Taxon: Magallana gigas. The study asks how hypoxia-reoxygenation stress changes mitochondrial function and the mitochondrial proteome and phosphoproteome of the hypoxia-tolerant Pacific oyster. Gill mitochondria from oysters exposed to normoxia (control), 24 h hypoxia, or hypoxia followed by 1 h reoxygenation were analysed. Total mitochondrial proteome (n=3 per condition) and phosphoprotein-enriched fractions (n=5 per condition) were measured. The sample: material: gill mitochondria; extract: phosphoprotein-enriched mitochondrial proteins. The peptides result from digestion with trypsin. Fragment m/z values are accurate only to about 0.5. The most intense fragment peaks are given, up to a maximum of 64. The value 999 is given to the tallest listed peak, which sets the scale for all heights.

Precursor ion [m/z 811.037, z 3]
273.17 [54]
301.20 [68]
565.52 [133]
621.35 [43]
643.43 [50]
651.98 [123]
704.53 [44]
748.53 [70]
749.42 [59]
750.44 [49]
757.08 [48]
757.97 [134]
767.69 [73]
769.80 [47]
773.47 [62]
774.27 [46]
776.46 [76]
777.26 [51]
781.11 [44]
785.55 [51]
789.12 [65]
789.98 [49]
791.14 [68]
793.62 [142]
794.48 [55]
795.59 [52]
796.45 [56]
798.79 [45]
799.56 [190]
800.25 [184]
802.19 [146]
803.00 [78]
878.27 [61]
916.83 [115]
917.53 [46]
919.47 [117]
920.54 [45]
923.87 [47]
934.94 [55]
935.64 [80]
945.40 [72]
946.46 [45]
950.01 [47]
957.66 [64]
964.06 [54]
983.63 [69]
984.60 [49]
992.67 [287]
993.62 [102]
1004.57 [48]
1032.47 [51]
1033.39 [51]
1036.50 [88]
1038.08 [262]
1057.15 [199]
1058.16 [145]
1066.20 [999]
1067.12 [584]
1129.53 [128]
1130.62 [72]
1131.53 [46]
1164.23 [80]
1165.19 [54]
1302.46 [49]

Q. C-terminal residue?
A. The residue is lysine (K).

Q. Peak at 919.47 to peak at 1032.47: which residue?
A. The residue matching the gap of 113.00 is leucine or isoleucine (L/I), residue mass 113.08.

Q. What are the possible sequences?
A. NWFDNSEGHNTPLGLQDMVEK [very high, 99%]

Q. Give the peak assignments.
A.
- y5, 621.35
- y8, 919.47
- y9, 1032.47
- y10, 1129.53
- y10++, 565.52
- y14++, 769.80
- y17++, 934.94
- y18++, 992.67
- y19++, 1066.20
- b2, 301.20
- b11, 1302.46
- b11++, 651.98
- b13++, 757.08
- b14++, 785.55
- y19-H2O++, 1057.15
- a2, 273.17
- y8 13C, 920.54
- y10 13C, 1130.62

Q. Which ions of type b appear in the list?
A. b2, b11, b13 and b14.

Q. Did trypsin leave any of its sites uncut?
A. No missed sites.